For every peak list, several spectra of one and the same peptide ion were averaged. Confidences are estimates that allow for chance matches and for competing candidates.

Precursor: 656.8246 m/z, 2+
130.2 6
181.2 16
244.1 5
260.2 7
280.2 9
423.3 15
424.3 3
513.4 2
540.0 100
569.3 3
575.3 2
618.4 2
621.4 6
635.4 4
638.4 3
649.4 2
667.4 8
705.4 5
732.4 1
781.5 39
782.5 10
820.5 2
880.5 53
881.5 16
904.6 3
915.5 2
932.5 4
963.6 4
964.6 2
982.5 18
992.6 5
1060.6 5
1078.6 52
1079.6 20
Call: AYPTVNEDYLK
P(correct): 99%
Modifications: none
Explained intensity: 80%
Order taken from the database: P3-T4, E7-D8, L10-K11
What each peak is: y2 (260.2), y3 (423.3), y5 (667.4), y6 (781.5), y7 (880.5), y9 (1078.6), y9²⁺ (540.0), y10²⁺ (621.4), y1-NH3 (130.2), y5-H2O (649.4), y8-H2O (963.6), y9-H2O (1060.6), a6 (618.4), y3 iso1 (424.3), y6 iso1 (782.5), y7 iso1 (881.5), y9 iso1 (1079.6)

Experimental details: Source organism: Zea mays. Fragmentation: HCD. Low-resolution MS/MS; allow 0.5 m/z on fragment masses.